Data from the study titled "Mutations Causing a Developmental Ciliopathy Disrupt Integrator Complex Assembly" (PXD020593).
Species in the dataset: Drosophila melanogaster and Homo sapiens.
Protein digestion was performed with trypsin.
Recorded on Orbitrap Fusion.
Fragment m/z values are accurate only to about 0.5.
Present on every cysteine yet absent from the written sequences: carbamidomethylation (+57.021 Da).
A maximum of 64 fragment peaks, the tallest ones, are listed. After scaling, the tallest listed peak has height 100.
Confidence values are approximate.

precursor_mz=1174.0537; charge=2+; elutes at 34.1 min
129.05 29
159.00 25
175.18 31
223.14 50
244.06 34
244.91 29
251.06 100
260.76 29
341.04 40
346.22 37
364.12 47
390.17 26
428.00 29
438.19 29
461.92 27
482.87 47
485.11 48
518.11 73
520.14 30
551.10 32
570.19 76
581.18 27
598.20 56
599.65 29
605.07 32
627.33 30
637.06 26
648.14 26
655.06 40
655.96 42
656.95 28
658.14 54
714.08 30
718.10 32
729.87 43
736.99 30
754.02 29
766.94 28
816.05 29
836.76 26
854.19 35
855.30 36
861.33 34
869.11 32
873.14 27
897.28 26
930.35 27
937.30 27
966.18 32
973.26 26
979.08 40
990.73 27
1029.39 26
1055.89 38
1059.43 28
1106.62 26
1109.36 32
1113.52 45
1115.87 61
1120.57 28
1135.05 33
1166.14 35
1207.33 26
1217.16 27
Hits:
1. SPQDGIFAGTVAAYDSLNAMYR, 90%
PTMs: none; Bond coverage: 6 of 21; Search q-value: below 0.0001; Protein match: LD07342p (mip130, Q9W542)
Peak identities: y1 = 175.18, y7 = 854.19, b4 = 428.00, b5 = 485.11, b6 = 598.20, b9 = 873.14, b6-NH3 = 581.18, b9-H2O = 855.30